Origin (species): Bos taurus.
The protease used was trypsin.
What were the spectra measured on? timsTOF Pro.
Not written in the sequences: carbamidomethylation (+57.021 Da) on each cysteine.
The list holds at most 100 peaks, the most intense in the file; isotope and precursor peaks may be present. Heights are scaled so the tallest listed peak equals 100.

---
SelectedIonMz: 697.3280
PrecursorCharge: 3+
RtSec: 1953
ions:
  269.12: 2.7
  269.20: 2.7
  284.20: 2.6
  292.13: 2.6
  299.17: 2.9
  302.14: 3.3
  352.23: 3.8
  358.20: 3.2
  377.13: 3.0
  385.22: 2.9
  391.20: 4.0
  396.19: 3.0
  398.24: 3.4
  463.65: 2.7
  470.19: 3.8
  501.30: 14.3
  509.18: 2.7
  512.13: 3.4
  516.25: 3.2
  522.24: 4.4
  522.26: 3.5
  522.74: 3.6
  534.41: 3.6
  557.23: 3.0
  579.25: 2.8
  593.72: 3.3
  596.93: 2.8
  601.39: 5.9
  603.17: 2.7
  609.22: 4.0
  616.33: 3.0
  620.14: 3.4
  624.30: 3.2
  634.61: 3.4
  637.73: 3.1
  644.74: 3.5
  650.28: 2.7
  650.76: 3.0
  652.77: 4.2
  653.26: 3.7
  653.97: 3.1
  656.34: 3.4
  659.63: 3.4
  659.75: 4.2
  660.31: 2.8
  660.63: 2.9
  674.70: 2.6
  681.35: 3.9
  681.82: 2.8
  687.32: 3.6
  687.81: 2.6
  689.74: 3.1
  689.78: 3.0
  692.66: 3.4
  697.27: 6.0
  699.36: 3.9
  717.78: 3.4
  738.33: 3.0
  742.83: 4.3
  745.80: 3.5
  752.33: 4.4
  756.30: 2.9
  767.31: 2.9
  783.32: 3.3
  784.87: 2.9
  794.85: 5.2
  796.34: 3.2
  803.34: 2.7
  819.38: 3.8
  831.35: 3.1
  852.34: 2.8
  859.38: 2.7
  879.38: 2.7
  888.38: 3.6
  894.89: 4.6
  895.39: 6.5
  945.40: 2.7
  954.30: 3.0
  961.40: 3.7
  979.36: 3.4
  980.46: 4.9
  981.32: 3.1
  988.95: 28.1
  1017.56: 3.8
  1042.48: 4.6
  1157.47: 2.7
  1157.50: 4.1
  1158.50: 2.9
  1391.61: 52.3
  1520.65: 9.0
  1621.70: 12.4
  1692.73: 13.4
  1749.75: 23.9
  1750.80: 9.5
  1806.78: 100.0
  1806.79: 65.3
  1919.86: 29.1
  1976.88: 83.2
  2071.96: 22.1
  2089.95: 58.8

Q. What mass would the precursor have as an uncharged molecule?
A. Taking the proton mass 1.00728 off the m/z and then multiplying by 3 gives 2088.962 Da.

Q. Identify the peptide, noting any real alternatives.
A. LGLGGATEPHDSHSDDSPLGK [0.99]

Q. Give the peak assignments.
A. int. LGGA = 299.17, y5 = 501.30, y11++ = 579.25, y6 = 616.33, y20+++ = 659.63, b8-H2O = 681.35, b8 = 699.36, y18-H2O++ = 894.89, y18-H2O++ 13C = 895.39, y20++ = 988.95, y10 = 1042.48, y11 = 1157.50, y11 13C = 1158.50, y13 = 1391.61, y14 = 1520.65, y15 = 1621.70, y16 = 1692.73, y17 = 1749.75, y18 = 1806.79, y19 = 1919.86, y20 = 1976.88, prec = 2089.95